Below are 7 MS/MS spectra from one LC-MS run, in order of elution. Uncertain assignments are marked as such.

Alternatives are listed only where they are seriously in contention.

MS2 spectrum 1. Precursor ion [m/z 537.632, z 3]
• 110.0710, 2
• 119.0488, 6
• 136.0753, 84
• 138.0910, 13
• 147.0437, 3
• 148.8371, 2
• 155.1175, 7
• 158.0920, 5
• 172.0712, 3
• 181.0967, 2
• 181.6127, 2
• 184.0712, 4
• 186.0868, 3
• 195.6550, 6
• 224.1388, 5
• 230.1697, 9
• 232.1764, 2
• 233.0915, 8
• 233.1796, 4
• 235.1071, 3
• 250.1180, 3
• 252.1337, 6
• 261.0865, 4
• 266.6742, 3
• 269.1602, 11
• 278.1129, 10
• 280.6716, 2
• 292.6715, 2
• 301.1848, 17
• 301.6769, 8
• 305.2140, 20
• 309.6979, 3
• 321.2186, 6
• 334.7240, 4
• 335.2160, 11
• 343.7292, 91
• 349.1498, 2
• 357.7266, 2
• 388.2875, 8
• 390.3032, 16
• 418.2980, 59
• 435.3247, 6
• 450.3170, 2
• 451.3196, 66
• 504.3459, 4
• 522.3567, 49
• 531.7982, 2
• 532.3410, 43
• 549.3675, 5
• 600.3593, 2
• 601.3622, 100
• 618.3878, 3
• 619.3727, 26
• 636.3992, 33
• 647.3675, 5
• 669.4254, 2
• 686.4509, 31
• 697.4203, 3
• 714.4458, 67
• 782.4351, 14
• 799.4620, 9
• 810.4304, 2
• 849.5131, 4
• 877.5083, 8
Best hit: (tmtpro)-INS(ph)IYNAK(tmtpro)
Estimated confidence: firm
Modifications: a TMTpro tag on the N-terminus, phosphorylation on S3 and a TMTpro tag on K8
Elemental formula: C57[13C]14H118N13[15N]4O22P
Monoisotopic mass: 1609.8726 Da
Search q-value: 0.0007
Stretches of unproven order: S3-I4
Identified fragments:
• 110.0710, 2 = ?
• 119.0488, 6 = ?
• 136.0753, 84 = immonium Y
• 138.0910, 13 = ?
• 147.0437, 3 = ?
• 148.8371, 2 = ?
• 155.1175, 7 = ?
• 158.0920, 5 = NA-CO internal
• 172.0712, 3 = ?
• 181.0967, 2 = ?
• 181.6127, 2 = ?
• 184.0712, 4 = ?
• 186.0868, 3 = NA internal
• 195.6550, 6 = ?
• 224.1388, 5 = ?
• 230.1697, 9 = ?
• 232.1764, 2 = ?
• 233.0915, 8 = ?
• 233.1796, 4 = ?
• 235.1071, 3 = ?
• 250.1180, 3 = YN-CO internal
• 252.1337, 6 = ?
• 261.0865, 4 = ?
• 266.6742, 3 = ?
• 269.1602, 11 = ?
• 278.1129, 10 = YN internal
• 280.6716, 2 = ?
• 292.6715, 2 = ?
• 301.1848, 17 = ?
• 301.6769, 8 = ?
• 305.2140, 20 = whole tag
• 309.6979, 3 = ?
• 321.2186, 6 = ?
• 334.7240, 4 = ?
• 335.2160, 11 = ?
• 343.7292, 91 = ?
• 349.1498, 2 = YNA internal
• 357.7266, 2 = ?
• 388.2875, 8 = ?
• 390.3032, 16 = a1
• 418.2980, 59 = b1
• 435.3247, 6 = ?
• 450.3170, 2 = ?
• 451.3196, 66 = y1
• 504.3459, 4 = a2
• 522.3567, 49 = y2
• 531.7982, 2 = ?
• 532.3410, 43 = b2
• 549.3675, 5 = ?
• 600.3593, 2 = ?
• 601.3622, 100 = b3-H3PO4
• 618.3878, 3 = y3-H2O
• 619.3727, 26 = y3-NH3
• 636.3992, 33 = y3
• 647.3675, 5 = ?
• 669.4254, 2 = ?
• 686.4509, 31 = ?
• 697.4203, 3 = ?
• 714.4458, 67 = b4-H3PO4
• 782.4351, 14 = y4-NH3
• 799.4620, 9 = y4
• 810.4304, 2 = ?
• 849.5131, 4 = ?
• 877.5083, 8 = b5-H3PO4

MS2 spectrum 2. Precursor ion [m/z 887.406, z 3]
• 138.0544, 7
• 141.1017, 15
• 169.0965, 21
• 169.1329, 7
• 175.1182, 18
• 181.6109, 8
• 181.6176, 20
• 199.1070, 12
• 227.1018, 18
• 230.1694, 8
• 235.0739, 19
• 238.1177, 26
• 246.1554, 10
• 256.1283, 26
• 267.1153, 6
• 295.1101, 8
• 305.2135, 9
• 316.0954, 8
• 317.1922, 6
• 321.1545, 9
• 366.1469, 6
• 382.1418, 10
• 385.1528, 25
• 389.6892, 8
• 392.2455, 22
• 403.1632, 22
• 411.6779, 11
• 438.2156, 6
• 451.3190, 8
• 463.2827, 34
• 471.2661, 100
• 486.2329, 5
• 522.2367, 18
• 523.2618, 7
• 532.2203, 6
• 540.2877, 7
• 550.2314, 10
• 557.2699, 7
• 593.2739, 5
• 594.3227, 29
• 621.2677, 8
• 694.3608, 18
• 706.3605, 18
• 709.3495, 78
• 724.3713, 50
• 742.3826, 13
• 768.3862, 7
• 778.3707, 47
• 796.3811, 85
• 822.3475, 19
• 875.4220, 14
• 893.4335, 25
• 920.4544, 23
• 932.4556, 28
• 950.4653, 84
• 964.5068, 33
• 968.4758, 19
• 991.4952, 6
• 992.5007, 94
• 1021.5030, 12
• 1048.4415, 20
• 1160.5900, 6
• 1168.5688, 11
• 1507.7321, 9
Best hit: (tmtpro)-SAMDSPVPASM(ox)FAPEPSS(ph)PGAAR
Estimated confidence: firm
Modifications: a TMTpro tag on the N-terminus, oxidation on M11 and phosphorylation on S18
Elemental formula: C104[13C]7H176N27[15N]2O40PS2
Monoisotopic mass: 2659.1984 Da
Stretches of unproven order: P8-A9, S10-A13, P14-E15, P16-S18, P19-G20
Identified fragments:
• 138.0544, 7 = ?
• 141.1017, 15 = PA-CO internal
• 169.0965, 21 = PA internal
• 169.1329, 7 = ?
• 175.1182, 18 = y1
• 181.6109, 8 = ?
• 181.6176, 20 = ?
• 199.1070, 12 = PE-CO internal
• 227.1018, 18 = PE internal
• 230.1694, 8 = ?
• 235.0739, 19 = SM(ox) internal
• 238.1177, 26 = PAS-H2O internal
• 246.1554, 10 = y2
• 256.1283, 26 = PAS internal
• 267.1153, 6 = M(ox)F-CO internal
• 295.1101, 8 = M(ox)F internal
• 305.2135, 9 = whole tag
• 316.0954, 8 = ?
• 317.1922, 6 = y3
• 321.1545, 9 = ?
• 366.1469, 6 = M(ox)FA internal
• 382.1418, 10 = SM(ox)F internal
• 385.1528, 25 = ?
• 389.6892, 8 = ?
• 392.2455, 22 = b1
• 403.1632, 22 = y8-NH3^2
• 411.6779, 11 = y8^2
• 438.2156, 6 = ?
• 451.3190, 8 = ?
• 463.2827, 34 = b2
• 471.2661, 100 = y5
• 486.2329, 5 = ?
• 522.2367, 18 = ?
• 523.2618, 7 = ?
• 532.2203, 6 = ?
• 540.2877, 7 = y6-H3PO4
• 550.2314, 10 = PASM(ox)F internal
• 557.2699, 7 = ?
• 593.2739, 5 = ?
• 594.3227, 29 = b3
• 621.2677, 8 = PASM(ox)FA internal
• 694.3608, 18 = ?
• 706.3605, 18 = ?
• 709.3495, 78 = b4
• 724.3713, 50 = y8-H3PO4
• 742.3826, 13 = ?
• 768.3862, 7 = a5
• 778.3707, 47 = b5-H2O
• 796.3811, 85 = b5
• 822.3475, 19 = y8
• 875.4220, 14 = b6-H2O
• 893.4335, 25 = b6
• 920.4544, 23 = ?
• 932.4556, 28 = ?
• 950.4653, 84 = y10-H3PO4
• 964.5068, 33 = a7
• 968.4758, 19 = ?
• 991.4952, 6 = ?
• 992.5007, 94 = b7
• 1021.5030, 12 = y11-H3PO4
• 1048.4415, 20 = y10
• 1160.5900, 6 = b9
• 1168.5688, 11 = y12-H3PO4
• 1507.7321, 9 = ?

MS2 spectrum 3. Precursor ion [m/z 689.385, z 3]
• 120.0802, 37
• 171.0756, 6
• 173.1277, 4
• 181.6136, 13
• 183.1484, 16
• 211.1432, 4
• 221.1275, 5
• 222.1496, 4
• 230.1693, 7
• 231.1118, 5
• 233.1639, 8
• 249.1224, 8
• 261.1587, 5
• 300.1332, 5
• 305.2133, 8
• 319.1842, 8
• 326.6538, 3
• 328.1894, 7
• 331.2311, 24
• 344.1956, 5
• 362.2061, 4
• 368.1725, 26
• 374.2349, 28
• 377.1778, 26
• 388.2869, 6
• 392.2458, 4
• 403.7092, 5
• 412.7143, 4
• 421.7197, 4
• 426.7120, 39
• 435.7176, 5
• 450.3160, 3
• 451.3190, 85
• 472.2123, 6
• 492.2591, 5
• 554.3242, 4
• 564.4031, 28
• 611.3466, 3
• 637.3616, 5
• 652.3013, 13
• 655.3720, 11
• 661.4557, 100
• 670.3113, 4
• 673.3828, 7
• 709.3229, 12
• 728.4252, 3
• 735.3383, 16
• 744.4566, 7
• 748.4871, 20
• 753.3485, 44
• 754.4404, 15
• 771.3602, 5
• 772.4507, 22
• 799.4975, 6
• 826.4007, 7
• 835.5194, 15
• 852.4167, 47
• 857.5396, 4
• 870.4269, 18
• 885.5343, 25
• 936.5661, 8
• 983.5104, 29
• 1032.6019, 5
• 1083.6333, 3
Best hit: (tmtpro)-S(ph)PTTVLFTSSPIK(tmtpro)
Estimated confidence: firm
Modifications: a TMTpro tag on the N-terminus, phosphorylation on S1 and a TMTpro tag on K13
Elemental formula: C79[13C]14H155N16[15N]4O29P
Monoisotopic mass: 2065.1358 Da
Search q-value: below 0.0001
Stretches of unproven order: P2-T3
Identified fragments:
• 120.0802, 37 = immonium F
• 171.0756, 6 = ?
• 173.1277, 4 = ?
• 181.6136, 13 = ?
• 183.1484, 16 = PI-CO internal
• 211.1432, 4 = PI internal
• 221.1275, 5 = FT-CO internal
• 222.1496, 4 = ?
• 230.1693, 7 = ?
• 231.1118, 5 = FT-H2O internal
• 233.1639, 8 = LF-CO internal
• 249.1224, 8 = FT internal
• 261.1587, 5 = LF internal
• 300.1332, 5 = ?
• 305.2133, 8 = whole tag
• 319.1842, 8 = ?
• 326.6538, 3 = ?
• 328.1894, 7 = ?
• 331.2311, 24 = y3^2
• 344.1956, 5 = LFT-H2O internal
• 362.2061, 4 = LFT internal
• 368.1725, 26 = ?
• 374.2349, 28 = ?
• 377.1778, 26 = ?
• 388.2869, 6 = ?
• 392.2458, 4 = ?
• 403.7092, 5 = ?
• 412.7143, 4 = ?
• 421.7197, 4 = ?
• 426.7120, 39 = ?
• 435.7176, 5 = ?
• 450.3160, 3 = ?
• 451.3190, 85 = y1
• 472.2123, 6 = b1
• 492.2591, 5 = ?
• 554.3242, 4 = ?
• 564.4031, 28 = y2
• 611.3466, 3 = ?
• 637.3616, 5 = ?
• 652.3013, 13 = b3-H2O
• 655.3720, 11 = ?
• 661.4557, 100 = y3
• 670.3113, 4 = b3
• 673.3828, 7 = b4-H3PO4
• 709.3229, 12 = ?
• 728.4252, 3 = ?
• 735.3383, 16 = ?
• 744.4566, 7 = ?
• 748.4871, 20 = y4
• 753.3485, 44 = b4-H2O
• 754.4404, 15 = ?
• 771.3602, 5 = b4
• 772.4507, 22 = b5-H3PO4
• 799.4975, 6 = ?
• 826.4007, 7 = ?
• 835.5194, 15 = y5
• 852.4167, 47 = b5-H2O
• 857.5396, 4 = ?
• 870.4269, 18 = b5
• 885.5343, 25 = b6-H3PO4
• 936.5661, 8 = y6
• 983.5104, 29 = b6
• 1032.6019, 5 = b7-H3PO4
• 1083.6333, 3 = y7

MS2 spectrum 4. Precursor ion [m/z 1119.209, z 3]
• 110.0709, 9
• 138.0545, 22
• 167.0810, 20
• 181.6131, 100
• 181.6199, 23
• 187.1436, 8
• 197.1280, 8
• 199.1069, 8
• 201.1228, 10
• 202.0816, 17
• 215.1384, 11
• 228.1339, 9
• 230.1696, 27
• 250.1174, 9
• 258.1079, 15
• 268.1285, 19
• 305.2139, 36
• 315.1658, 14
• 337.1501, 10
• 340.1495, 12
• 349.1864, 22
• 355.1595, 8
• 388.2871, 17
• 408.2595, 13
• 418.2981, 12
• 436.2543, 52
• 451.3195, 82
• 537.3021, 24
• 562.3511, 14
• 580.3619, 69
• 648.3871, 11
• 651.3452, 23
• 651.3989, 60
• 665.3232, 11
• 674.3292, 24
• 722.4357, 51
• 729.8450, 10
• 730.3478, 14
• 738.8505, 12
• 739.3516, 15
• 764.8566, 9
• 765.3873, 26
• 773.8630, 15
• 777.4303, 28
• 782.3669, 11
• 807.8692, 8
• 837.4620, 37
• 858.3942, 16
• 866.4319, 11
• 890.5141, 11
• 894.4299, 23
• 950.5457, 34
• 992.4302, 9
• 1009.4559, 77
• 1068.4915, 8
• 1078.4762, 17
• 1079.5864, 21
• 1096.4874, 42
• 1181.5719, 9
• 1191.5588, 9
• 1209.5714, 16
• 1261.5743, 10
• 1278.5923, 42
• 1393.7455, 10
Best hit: (tmtpro)-MTNNEDSLS(ph)PTSSTLSNLELDAAEK(tmtpro)
Estimated confidence: good
Runners-up: (tmtpro)-MTNNEDSLSPT(ph)SSTLSNLELDAAEK(tmtpro), speculative
The site of the modification is ambiguous.
Modifications: a TMTpro tag on the N-terminus, phosphorylation on S9 and a TMTpro tag on K25
Elemental formula: C124[13C]14H230N31[15N]4O56PS
Monoisotopic mass: 3354.6035 Da
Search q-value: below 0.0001
Stretches of unproven order: S9-L15, S16-L18
Identified fragments (first sequence):
• 110.0709, 9 = ?
• 138.0545, 22 = ?
• 167.0810, 20 = ?
• 181.6131, 100 = ?
• 181.6199, 23 = ?
• 187.1436, 8 = TL-CO internal
• 197.1280, 8 = TL-H2O internal
• 199.1069, 8 = PT internal
• 201.1228, 10 = SL internal
• 202.0816, 17 = SN internal
• 215.1384, 11 = TL internal
• 228.1339, 9 = NL internal
• 230.1696, 27 = ?
• 250.1174, 9 = ?
• 258.1079, 15 = DAA internal
• 268.1285, 19 = ?
• 305.2139, 36 = whole tag
• 315.1658, 14 = LSN internal
• 337.1501, 10 = ?
• 340.1495, 12 = ?
• 349.1864, 22 = ?
• 355.1595, 8 = ?
• 388.2871, 17 = ?
• 408.2595, 13 = a1
• 418.2981, 12 = ?
• 436.2543, 52 = b1
• 451.3195, 82 = y1
• 537.3021, 24 = b2
• 562.3511, 14 = y2-H2O
• 580.3619, 69 = y2
• 648.3871, 11 = ?
• 651.3452, 23 = b3
• 651.3989, 60 = y3
• 665.3232, 11 = ?
• 674.3292, 24 = ?
• 722.4357, 51 = y4
• 729.8450, 10 = ?
• 730.3478, 14 = ?
• 738.8505, 12 = ?
• 739.3516, 15 = ?
• 764.8566, 9 = ?
• 765.3873, 26 = b4
• 773.8630, 15 = ?
• 777.4303, 28 = ?
• 782.3669, 11 = ?
• 807.8692, 8 = ?
• 837.4620, 37 = y5
• 858.3942, 16 = ?
• 866.4319, 11 = a5
• 890.5141, 11 = ?
• 894.4299, 23 = b5
• 950.5457, 34 = y6
• 992.4302, 9 = b6-NH3
• 1009.4559, 77 = b6
• 1068.4915, 8 = a7
• 1078.4762, 17 = b7-H2O
• 1079.5864, 21 = y7
• 1096.4874, 42 = b7
• 1181.5719, 9 = a8
• 1191.5588, 9 = b8-H2O
• 1209.5714, 16 = b8
• 1261.5743, 10 = ?
• 1278.5923, 42 = b9-H3PO4
• 1393.7455, 10 = y10

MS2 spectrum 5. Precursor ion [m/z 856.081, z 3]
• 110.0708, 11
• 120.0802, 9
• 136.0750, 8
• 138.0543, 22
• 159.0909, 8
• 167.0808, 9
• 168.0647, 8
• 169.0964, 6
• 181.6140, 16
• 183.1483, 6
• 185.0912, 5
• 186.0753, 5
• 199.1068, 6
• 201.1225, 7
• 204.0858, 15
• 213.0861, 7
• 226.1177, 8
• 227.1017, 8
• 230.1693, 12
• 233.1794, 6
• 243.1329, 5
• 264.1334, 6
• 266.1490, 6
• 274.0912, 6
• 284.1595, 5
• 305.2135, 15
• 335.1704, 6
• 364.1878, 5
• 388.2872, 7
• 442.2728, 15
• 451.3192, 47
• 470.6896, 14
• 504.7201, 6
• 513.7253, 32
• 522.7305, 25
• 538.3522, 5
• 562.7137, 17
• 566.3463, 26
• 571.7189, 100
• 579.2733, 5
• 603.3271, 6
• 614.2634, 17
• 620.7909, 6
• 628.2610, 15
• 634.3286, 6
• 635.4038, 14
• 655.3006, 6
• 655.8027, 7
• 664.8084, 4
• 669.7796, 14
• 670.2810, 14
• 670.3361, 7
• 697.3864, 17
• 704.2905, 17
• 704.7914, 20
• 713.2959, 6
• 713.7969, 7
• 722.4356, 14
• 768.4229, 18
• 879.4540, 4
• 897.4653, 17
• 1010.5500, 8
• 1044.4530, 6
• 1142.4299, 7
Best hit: (tmtpro)-HSS(ph)EDSDITSLIEAMDK(tmtpro)
Estimated confidence: tentative
Runners-up: (tmtpro)-HS(ph)SEDSDITSLIEAMDK(tmtpro), tentative
The site of the modification is ambiguous.
Identified fragments (first sequence):
• 110.0708, 11 = immonium H
• 120.0802, 9 = ?
• 136.0750, 8 = ?
• 138.0543, 22 = ?
• 159.0909, 8 = ?
• 167.0808, 9 = ?
• 168.0647, 8 = ?
• 169.0964, 6 = ?
• 181.6140, 16 = ?
• 183.1483, 6 = ?
• 185.0912, 5 = ?
• 186.0753, 5 = ?
• 199.1068, 6 = ?
• 201.1225, 7 = SL internal
• 204.0858, 15 = ?
• 213.0861, 7 = ?
• 226.1177, 8 = ?
• 227.1017, 8 = ?
• 230.1693, 12 = ?
• 233.1794, 6 = ?
• 243.1329, 5 = IE internal
• 264.1334, 6 = ?
• 266.1490, 6 = ?
• 274.0912, 6 = ?
• 284.1595, 5 = ?
• 305.2135, 15 = whole tag
• 335.1704, 6 = ?
• 364.1878, 5 = b4-H3PO4^2
• 388.2872, 7 = ?
• 442.2728, 15 = b1
• 451.3192, 47 = y1
• 470.6896, 14 = b5^2
• 504.7201, 6 = ?
• 513.7253, 32 = ?
• 522.7305, 25 = b7-H3PO4^2
• 538.3522, 5 = ?
• 562.7137, 17 = b7-H2O^2
• 566.3463, 26 = y2
• 571.7189, 100 = b7^2
• 579.2733, 5 = b8-H3PO4^2
• 603.3271, 6 = ?
• 614.2634, 17 = ?
• 620.7909, 6 = ?
• 628.2610, 15 = b8^2
• 634.3286, 6 = ?
• 635.4038, 14 = ?
• 655.3006, 6 = ?
• 655.8027, 7 = ?
• 664.8084, 4 = ?
• 669.7796, 14 = b9-H2O^2
• 670.2810, 14 = b9-H2O^2 M+1
• 670.3361, 7 = ?
• 697.3864, 17 = y3
• 704.2905, 17 = ?
• 704.7914, 20 = ?
• 713.2959, 6 = b10-H2O^2
• 713.7969, 7 = b10-H2O^2 M+1
• 722.4356, 14 = ?
• 768.4229, 18 = y4
• 879.4540, 4 = y5-H2O
• 897.4653, 17 = y5
• 1010.5500, 8 = y6
• 1044.4530, 6 = b7-H3PO4
• 1142.4299, 7 = b7

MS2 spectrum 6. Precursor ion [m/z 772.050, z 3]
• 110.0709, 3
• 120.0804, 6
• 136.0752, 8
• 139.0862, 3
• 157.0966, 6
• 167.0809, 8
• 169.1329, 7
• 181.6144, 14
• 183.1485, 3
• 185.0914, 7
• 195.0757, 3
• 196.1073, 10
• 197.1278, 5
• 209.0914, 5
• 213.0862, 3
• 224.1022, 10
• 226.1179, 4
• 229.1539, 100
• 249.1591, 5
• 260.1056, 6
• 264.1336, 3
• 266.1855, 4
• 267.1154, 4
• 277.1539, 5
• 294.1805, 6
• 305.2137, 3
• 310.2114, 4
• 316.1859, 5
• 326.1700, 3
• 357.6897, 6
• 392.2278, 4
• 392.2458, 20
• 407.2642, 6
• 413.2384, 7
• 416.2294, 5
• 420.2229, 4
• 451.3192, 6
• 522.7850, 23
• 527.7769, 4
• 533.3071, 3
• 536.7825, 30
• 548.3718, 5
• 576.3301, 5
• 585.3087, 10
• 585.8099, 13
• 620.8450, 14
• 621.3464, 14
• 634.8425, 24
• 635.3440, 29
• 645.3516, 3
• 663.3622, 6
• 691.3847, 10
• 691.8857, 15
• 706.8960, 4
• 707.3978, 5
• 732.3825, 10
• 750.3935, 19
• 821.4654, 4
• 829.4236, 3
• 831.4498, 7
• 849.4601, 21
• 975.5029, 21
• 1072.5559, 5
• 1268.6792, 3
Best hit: (tmtpro)-SPSSSVGS(ph)PPVLYMQPSPL
Estimated confidence: firm
Modifications: a TMTpro tag on the N-terminus and phosphorylation on S8
Elemental formula: C94[13C]7H162N21[15N]2O34PS
Monoisotopic mass: 2313.1288 Da
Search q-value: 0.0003
Stretches of unproven order: P2-S3, G7-Q15, P18-L19
Identified fragments:
• 110.0709, 3 = ?
• 120.0804, 6 = ?
• 136.0752, 8 = immonium Y
• 139.0862, 3 = ?
• 157.0966, 6 = ?
• 167.0809, 8 = ?
• 169.1329, 7 = ?
• 181.6144, 14 = ?
• 183.1485, 3 = ?
• 185.0914, 7 = ?
• 195.0757, 3 = ?
• 196.1073, 10 = ?
• 197.1278, 5 = ?
• 209.0914, 5 = ?
• 213.0862, 3 = ?
• 224.1022, 10 = ?
• 226.1179, 4 = ?
• 229.1539, 100 = y2
• 249.1591, 5 = ?
• 260.1056, 6 = ?
• 264.1336, 3 = ?
• 266.1855, 4 = ?
• 267.1154, 4 = ?
• 277.1539, 5 = ?
• 294.1805, 6 = PPV internal
• 305.2137, 3 = whole tag
• 310.2114, 4 = PVL internal
• 316.1859, 5 = y3
• 326.1700, 3 = ?
• 357.6897, 6 = ?
• 392.2278, 4 = ?
• 392.2458, 20 = b1
• 407.2642, 6 = PPVL internal
• 413.2384, 7 = y4
• 416.2294, 5 = ?
• 420.2229, 4 = ?
• 451.3192, 6 = ?
• 522.7850, 23 = ?
• 527.7769, 4 = ?
• 533.3071, 3 = ?
• 536.7825, 30 = ?
• 548.3718, 5 = ?
• 576.3301, 5 = b3
• 585.3087, 10 = ?
• 585.8099, 13 = ?
• 620.8450, 14 = ?
• 621.3464, 14 = ?
• 634.8425, 24 = ?
• 635.3440, 29 = ?
• 645.3516, 3 = b4-H2O
• 663.3622, 6 = b4
• 691.3847, 10 = ?
• 691.8857, 15 = ?
• 706.8960, 4 = ?
• 707.3978, 5 = ?
• 732.3825, 10 = b5-H2O
• 750.3935, 19 = b5
• 821.4654, 4 = a6
• 829.4236, 3 = ?
• 831.4498, 7 = b6-H2O
• 849.4601, 21 = b6
• 975.5029, 21 = b8-H3PO4
• 1072.5559, 5 = b9-H3PO4
• 1268.6792, 3 = b11-H3PO4

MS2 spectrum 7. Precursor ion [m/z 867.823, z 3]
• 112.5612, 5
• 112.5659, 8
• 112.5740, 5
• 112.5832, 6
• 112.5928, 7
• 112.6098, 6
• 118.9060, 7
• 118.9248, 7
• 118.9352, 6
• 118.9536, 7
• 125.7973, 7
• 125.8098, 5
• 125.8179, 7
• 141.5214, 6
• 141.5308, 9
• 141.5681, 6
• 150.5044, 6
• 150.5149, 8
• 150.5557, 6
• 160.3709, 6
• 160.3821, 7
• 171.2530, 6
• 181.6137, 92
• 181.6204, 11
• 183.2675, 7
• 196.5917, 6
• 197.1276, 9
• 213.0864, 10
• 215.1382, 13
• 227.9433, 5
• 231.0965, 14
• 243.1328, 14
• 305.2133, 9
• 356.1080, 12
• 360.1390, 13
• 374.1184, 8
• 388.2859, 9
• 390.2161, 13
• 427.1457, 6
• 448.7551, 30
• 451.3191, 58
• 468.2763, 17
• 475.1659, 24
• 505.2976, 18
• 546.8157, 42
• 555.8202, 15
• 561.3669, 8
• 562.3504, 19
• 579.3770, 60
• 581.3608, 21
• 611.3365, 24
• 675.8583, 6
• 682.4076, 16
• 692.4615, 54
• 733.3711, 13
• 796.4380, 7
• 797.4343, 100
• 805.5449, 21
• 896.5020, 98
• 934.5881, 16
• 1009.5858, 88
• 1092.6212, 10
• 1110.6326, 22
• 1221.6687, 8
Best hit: (tmtpro)-YITDVLTEEDALEILQK(tmtpro)
Estimated confidence: firm
Modifications: a TMTpro tag on the N-terminus and a TMTpro tag on K17
Elemental formula: C105[13C]14H195N21[15N]4O38
Monoisotopic mass: 2600.4446 Da
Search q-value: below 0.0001
Stretches of unproven order: E8-L12
Identified fragments:
• 112.5612, 5 = ?
• 112.5659, 8 = ?
• 112.5740, 5 = ?
• 112.5832, 6 = ?
• 112.5928, 7 = ?
• 112.6098, 6 = ?
• 118.9060, 7 = ?
• 118.9248, 7 = ?
• 118.9352, 6 = ?
• 118.9536, 7 = ?
• 125.7973, 7 = ?
• 125.8098, 5 = ?
• 125.8179, 7 = ?
• 141.5214, 6 = ?
• 141.5308, 9 = ?
• 141.5681, 6 = ?
• 150.5044, 6 = ?
• 150.5149, 8 = ?
• 150.5557, 6 = ?
• 160.3709, 6 = ?
• 160.3821, 7 = ?
• 171.2530, 6 = ?
• 181.6137, 92 = ?
• 181.6204, 11 = ?
• 183.2675, 7 = ?
• 196.5917, 6 = ?
• 197.1276, 9 = IT-H2O internal
• 213.0864, 10 = TE-H2O internal
• 215.1382, 13 = IT internal
• 227.9433, 5 = ?
• 231.0965, 14 = TE internal
• 243.1328, 14 = LE internal
• 305.2133, 9 = whole tag
• 356.1080, 12 = EED-H2O internal
• 360.1390, 13 = TEE internal
• 374.1184, 8 = EED internal
• 388.2859, 9 = ?
• 390.2161, 13 = ?
• 427.1457, 6 = ?
• 448.7551, 30 = ?
• 451.3191, 58 = y1
• 468.2763, 17 = b1
• 475.1659, 24 = TEED internal
• 505.2976, 18 = ?
• 546.8157, 42 = ?
• 555.8202, 15 = ?
• 561.3669, 8 = y2-H2O
• 562.3504, 19 = y2-NH3
• 579.3770, 60 = y2
• 581.3608, 21 = b2
• 611.3365, 24 = ?
• 675.8583, 6 = ?
• 682.4076, 16 = b3
• 692.4615, 54 = y3
• 733.3711, 13 = ?
• 796.4380, 7 = ?
• 797.4343, 100 = b4
• 805.5449, 21 = y4
• 896.5020, 98 = b5
• 934.5881, 16 = y5
• 1009.5858, 88 = b6
• 1092.6212, 10 = b7-H2O
• 1110.6326, 22 = b7
• 1221.6687, 8 = b8-H2O

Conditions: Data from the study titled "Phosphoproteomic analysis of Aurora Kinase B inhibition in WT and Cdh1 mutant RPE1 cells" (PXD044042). Source organism: Homo sapiens. The study asks how inhibition of Aurora kinase B with barasertib changes protein phosphorylation in wild-type and Cdh1 mutant RPE1 cells. Conditions were multiplexed with TMT16 labelling, and phosphopeptides were enriched and analysed; both runs hold the pooled labelled mix. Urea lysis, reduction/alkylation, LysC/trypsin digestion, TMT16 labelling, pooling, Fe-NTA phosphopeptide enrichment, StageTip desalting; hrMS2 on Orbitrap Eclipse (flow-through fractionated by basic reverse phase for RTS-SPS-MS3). The sample: strain: RPE1; material: cells; tmt mix: wild type and Cdh1 mutant, barasertib and untreated. The proteins underwent trypsin digestion. Instrument = Orbitrap Eclipse; fragmentation = HCD.